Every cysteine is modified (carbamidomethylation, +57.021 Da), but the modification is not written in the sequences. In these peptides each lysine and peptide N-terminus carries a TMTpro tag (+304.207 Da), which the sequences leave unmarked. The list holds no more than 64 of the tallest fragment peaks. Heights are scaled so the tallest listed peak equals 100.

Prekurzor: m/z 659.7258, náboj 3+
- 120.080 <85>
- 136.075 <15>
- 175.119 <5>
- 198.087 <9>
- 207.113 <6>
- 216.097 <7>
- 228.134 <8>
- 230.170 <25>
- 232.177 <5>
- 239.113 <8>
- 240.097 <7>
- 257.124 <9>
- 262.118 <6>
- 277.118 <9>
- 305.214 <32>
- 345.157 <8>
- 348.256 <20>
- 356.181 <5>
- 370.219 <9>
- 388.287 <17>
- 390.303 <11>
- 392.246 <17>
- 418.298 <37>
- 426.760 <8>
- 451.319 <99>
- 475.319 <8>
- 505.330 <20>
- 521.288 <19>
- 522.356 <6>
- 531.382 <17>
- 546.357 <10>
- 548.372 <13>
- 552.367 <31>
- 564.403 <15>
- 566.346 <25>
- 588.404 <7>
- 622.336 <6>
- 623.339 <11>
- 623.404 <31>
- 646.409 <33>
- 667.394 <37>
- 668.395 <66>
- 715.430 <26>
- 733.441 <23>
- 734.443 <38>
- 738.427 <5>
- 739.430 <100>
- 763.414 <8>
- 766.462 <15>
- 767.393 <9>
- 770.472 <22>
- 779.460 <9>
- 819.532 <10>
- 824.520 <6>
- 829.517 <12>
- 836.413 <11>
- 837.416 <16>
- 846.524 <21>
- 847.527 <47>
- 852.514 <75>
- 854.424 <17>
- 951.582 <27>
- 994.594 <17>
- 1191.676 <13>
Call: SLYALVQQFATK, probability 99%
Modifications: only the fixed ones | Mass error: -1.8 ppm | Protein match: Cyclic GMP-AMP phosphodiesterase SMPDL3A (Smpdl3a, P70158) | Position in protein: 384-395 | Taxon: Mus musculus | Precursor neutral mass: 1976.156 Da
Identified fragments: immonium F = 120.08 | immonium Y = 136.08 | VQ internal = 228.13 | QQ internal = 257.12 | cleaved tag = 305.21 | b(1) = 392.25 | y(1) = 451.32 | b(2) = 505.33 | y(2) = 552.37 | y(3) = 623.40 | b(3) = 668.40 | b(4) = 739.43 | y(4) = 770.47 | a(5) = 824.52 | b(5) = 852.51 | b(6) = 951.58
Another precursor seems to contribute: IIDSLFNTVTDK/3 at m/z 658.72, with b(2) = 531.38 | y(2) = 566.35 | b(3) = 646.41 | y(3) = 667.39 | b(4) = 733.44 | y(4) = 766.46 | b(5) = 846.52

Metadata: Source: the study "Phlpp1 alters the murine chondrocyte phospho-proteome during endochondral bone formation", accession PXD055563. Taxonomy: Mus musculus. Conditions of this sample: material: chondrocytes; extract: total protein (unenriched); fraction: 06. Cleaved with trypsin. The mass spectrometer used for acquisition was Orbitrap Fusion Lumos.